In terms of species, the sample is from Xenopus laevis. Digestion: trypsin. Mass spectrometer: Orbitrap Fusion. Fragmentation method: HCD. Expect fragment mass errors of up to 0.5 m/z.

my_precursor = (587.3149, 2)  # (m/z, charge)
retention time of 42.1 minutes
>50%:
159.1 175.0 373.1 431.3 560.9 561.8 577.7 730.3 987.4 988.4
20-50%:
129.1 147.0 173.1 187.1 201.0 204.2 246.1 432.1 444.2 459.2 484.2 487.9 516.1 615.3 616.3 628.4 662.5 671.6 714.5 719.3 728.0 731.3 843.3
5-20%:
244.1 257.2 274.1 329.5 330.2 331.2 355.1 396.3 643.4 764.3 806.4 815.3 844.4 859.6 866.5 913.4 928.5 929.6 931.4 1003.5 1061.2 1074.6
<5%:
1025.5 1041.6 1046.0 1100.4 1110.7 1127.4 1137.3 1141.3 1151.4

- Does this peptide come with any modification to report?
  Modifications to report: none.

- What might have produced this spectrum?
  SVGSLDVGGGGLR
Conf.: almost certain

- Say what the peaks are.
  a2 159.1, y1 175.0, b2 187.1, b3 244.1, b5 444.2, y5 459.2, y6 516.1, y7 615.3, y7 M+1 616.3, y8 730.3, y8 M+1 731.3, y9 843.3, y9 M+1 844.4, y10-NH3 913.4, y11 987.4

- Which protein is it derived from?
  PHD and RING finger domain-containing protein 1 isoform X1 (phrf1.S, A0A8J0V9T6), residues 761 to 773.

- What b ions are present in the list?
  b2, b3 and b5.

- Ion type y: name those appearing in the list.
  y1, y5, y6, y7, y8, y9 and y11.